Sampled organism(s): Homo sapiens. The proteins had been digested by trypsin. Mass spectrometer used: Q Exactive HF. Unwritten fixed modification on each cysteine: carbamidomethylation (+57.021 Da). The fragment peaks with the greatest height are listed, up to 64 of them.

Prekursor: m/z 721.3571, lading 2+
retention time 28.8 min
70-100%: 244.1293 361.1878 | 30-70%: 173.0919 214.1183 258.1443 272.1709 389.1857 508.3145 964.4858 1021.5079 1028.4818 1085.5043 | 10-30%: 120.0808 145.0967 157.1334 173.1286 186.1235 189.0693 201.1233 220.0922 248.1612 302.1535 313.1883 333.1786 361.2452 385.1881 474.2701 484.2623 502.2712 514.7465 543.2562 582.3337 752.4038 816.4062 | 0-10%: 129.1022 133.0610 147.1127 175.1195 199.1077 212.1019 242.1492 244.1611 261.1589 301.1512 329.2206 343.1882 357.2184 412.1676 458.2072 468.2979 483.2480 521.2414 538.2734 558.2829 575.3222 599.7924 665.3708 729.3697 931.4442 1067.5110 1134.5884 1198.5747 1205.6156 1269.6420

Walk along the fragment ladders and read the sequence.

The neutral mass of the precursor (m/z 721.3571, 2+) is 1440.700 Da.

Take water plus a proton (19.018) as the start and read the y series from the C-terminus:
y1 175.1195: +156.1017 = R
y2 272.1709: +97.0514 = P
y4 468.2979: +196.1270 = tentatively P + V, order unknown
y? 582.3337: +114.0358 = possibly N, or G + G
y? 729.3697: +147.0360 = M(+15.99)
y? 816.4062: +87.0365 = S
y? 931.4442: +115.0380 = D
y? 1028.4818: +97.0376 = P
y? 1085.5043: +57.0225 = G
y? 1198.5747: +113.0704 = L/I
What is left from the last y ion to MH+: 243.13 = tentatively D + K, or R + S, order unknown

Start at 1.007 (a proton) and follow the b series from the N-terminus:
b2 173.0919: +172.0846 = tentatively A + T, order unknown
b3 244.1293: +71.0374 = A
b4 357.2184: +113.0891 = L/I

Reading, N- to C-terminus: [172.0846]ALGPDSM(+15.99)[114.0358][196.1270]PR (unresolved stretches are given as masses). L stands for leucine or isoleucine, which have the same mass.

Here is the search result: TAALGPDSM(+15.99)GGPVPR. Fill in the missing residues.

172.0846 = TA (calculated 172.085)
114.0358 = GG (calculated 114.043)
196.1270 = PV (calculated 196.121)
Peptide mass: 1440.703 Da (calculated).

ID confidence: near certain, 99%
Peak labels:
m/z 244.1293: b3
m/z 1021.5079: y11-CH4SO
m/z 1085.5043: y11
m/z 173.0919: b2
m/z 1028.4818: y10
m/z 272.1709: y2
m/z 964.4858: y10-CH4SO
m/z 514.7465: y10++
m/z 543.2562: y11++
m/z 313.1883: internal AALG
m/z 582.3337: y6
m/z 145.0967: a2
m/z 816.4062: y8
m/z 752.4038: y8-CH4SO
m/z 599.7924: y12++
m/z 1134.5884: y12-CH4SO
m/z 175.1195: y1
m/z 729.3697: y7
m/z 1198.5747: y12
m/z 1269.6420: y13
m/z 242.1492: internal ALG
m/z 212.1019: internal GGP
m/z 931.4442: y9
m/z 665.3708: y7-CH4SO
m/z 329.2206: a4
m/z 1067.5110: y11-H2O
m/z 468.2979: y4
m/z 357.2184: b4